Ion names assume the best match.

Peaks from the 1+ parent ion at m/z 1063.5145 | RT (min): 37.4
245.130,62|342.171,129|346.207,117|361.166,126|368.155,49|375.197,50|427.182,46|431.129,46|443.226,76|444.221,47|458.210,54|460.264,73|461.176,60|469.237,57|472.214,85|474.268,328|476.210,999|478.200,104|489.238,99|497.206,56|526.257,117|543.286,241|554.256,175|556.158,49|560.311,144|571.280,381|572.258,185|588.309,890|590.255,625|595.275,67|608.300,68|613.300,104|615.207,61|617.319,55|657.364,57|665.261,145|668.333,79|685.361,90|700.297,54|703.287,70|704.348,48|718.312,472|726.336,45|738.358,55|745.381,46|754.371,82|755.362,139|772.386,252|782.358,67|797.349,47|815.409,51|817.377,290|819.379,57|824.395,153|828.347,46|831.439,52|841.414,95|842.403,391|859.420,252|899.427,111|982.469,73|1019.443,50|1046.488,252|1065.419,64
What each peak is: 476.210 is y4, 590.255 is y5, 718.312 is y6, 817.377 is y7, 346.207 is b3, 474.268 is b4, 588.309 is b5, 685.361 is b6, 772.386 is b7, 859.420 is b8, 700.297 is y6-H2O, 899.427 is y8-NH3, 571.280 is b5-NH3, 668.333 is b6-NH3, 754.371 is b7-H2O, 755.362 is b7-NH3, 841.414 is b8-H2O, 842.403 is b8-NH3, 560.311 is a5, 657.364 is a6, 831.439 is a8, 1046.488 is precursor-NH3, 342.171 is internal VQN
Candidate sequences:
  FVVQNPSSW - secure, 99%
PTMs: none; Molecular formula: C50H70N12O14; Error: -5.8 ppm; Bonds covered: 7 of 8; Measured neutral mass: 1062.507 Da

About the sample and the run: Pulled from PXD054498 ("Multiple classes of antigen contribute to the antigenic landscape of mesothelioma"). Organism of origin: Homo sapiens. Recorded for this sample: material: pleural effusion cells; clinical group: epithelioid malignant pleural mesothelioma; extract: HLA class I peptides (W6/32 immunoprecipitation). Digestion enzyme: none used. Recorded on Bruker Daltonics timsTOF series.